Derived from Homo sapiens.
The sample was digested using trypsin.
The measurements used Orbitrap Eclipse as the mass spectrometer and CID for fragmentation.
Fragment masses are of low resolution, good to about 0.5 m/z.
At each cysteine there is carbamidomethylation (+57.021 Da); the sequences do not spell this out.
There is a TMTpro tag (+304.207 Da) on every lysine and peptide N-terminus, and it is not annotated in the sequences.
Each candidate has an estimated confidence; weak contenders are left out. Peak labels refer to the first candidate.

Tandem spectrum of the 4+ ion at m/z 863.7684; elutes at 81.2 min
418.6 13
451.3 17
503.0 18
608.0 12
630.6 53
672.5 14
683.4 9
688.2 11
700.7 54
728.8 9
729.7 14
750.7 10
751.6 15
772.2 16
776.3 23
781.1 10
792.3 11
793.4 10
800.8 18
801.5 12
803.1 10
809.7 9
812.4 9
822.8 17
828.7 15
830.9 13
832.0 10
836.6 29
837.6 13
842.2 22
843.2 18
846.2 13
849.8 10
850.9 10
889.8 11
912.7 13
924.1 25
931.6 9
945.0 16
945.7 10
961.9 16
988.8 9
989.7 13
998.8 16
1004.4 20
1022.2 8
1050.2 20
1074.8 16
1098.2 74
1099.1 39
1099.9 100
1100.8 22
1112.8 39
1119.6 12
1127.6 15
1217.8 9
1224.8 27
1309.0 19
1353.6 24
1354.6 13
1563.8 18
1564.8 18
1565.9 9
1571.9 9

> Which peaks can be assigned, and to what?
503.0	b4²⁺
608.0	b6²⁺
672.5	b7²⁺
683.4	y6
700.7	b11³⁺
812.4	y7
836.6	b2
837.6	b2 13C
924.1	b16³⁺
945.0	b9²⁺
998.8	y14²⁺
1050.2	b11²⁺
1098.2	b12²⁺
1119.6	y16²⁺
1127.6	y9
1224.8	y18²⁺
1309.0	y20²⁺
1353.6	y11
1354.6	y11 13C
1563.8	y13
1564.8	y13 13C

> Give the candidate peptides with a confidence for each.
VKPAPLEIKPLPEWEELQAPVR
Assignment confidence: very high